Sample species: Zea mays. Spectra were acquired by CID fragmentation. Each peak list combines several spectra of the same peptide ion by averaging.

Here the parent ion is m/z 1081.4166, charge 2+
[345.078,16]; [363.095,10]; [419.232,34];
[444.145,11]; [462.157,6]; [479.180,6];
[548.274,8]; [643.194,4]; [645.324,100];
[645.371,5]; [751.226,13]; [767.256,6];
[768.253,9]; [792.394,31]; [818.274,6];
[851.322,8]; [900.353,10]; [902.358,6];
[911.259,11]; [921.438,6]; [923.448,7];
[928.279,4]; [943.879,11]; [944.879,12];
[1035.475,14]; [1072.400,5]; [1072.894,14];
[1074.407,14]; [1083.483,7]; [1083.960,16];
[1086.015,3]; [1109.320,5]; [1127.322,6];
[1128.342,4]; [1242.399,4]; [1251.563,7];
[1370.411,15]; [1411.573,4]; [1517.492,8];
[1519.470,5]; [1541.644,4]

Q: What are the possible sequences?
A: DC(+57.02)SVC(+57.02)EC(+57.02)SENEFPEPFR 99%

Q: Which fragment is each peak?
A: b3-H2O at 345.078, b3 at 363.095, y3 at 419.232, b4-H2O at 444.145, b4 at 462.157, y4 at 548.274, y5 at 645.324, b6 at 751.226, y6 at 792.394, y14 2+ at 900.353, b7 at 911.259, y7 at 921.438, y15 2+ at 943.879, y8 at 1035.475, precursor-H2O 2+ at 1072.400, precursor-NH3 2+ at 1072.894, b9-H2O at 1109.320, b9 at 1127.322, b9 isotope at 1128.342, y10 at 1251.563, b11 at 1370.411, y11 at 1411.573, b12 at 1517.492

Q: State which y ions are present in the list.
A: y3, y4, y5, y6, y7, y8, y10, y11, y14 and y15.

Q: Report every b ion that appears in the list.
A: b3, b4, b6, b7, b9, b11 and b12.

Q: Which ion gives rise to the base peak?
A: m/z 645.324 = y5; the last 5 residues (PEPFR), charge 1+.